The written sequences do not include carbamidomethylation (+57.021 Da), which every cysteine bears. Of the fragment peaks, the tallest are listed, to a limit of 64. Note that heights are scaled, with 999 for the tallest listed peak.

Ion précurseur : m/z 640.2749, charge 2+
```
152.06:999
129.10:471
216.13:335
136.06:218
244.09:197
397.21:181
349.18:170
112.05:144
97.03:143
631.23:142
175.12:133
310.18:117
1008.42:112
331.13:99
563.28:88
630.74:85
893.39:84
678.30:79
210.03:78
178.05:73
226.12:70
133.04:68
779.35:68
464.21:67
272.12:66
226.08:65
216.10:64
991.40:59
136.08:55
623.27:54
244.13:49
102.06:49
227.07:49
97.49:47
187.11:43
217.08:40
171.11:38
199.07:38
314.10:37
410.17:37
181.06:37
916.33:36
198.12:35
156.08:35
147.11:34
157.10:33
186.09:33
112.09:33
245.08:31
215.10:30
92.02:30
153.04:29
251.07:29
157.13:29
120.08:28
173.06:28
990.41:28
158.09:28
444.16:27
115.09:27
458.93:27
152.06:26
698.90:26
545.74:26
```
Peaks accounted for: y(1)+ +R 175.12, y(3)+ +SS 349.18, y(4)+ +D 464.21, y(5)+ +V 563.28, y(6)+ +D 678.30, y(7)+ +T 779.35, y(8)+ +N 893.39, y(9)+ +D 1008.42, b(2)+ +DG 173.06, b(3)+ +V 272.12, y(1)-NH3+ 158.09, y(9)-H2O+ 990.41, y(9)-NH3+ 991.40, y(10)-NH3++ 545.74, a(3)+ 244.13, imm(R-NH3) 112.09
Candidate: DGVDNTDVDSSR
Posterior probability: 0.99
Monoisotopic mass: 1278.5324 Da
Share of listed intensity explained: 20%
Cleavages seen: 9 of 11
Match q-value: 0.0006
Neutral mass: 1278.535 Da
Specificity: one end was not made by the enzyme
Residues the ladder does not order: D1-G2

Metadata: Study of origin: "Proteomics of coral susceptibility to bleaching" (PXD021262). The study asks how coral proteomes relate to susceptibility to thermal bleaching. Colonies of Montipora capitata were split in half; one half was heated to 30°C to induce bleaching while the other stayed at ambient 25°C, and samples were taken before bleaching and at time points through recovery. The sample: organism: Montipora capitata; material: coral tissue and skeletal matrix. The digest was prepared with trypsin. Run on Q Exactive, fragmented with HCD.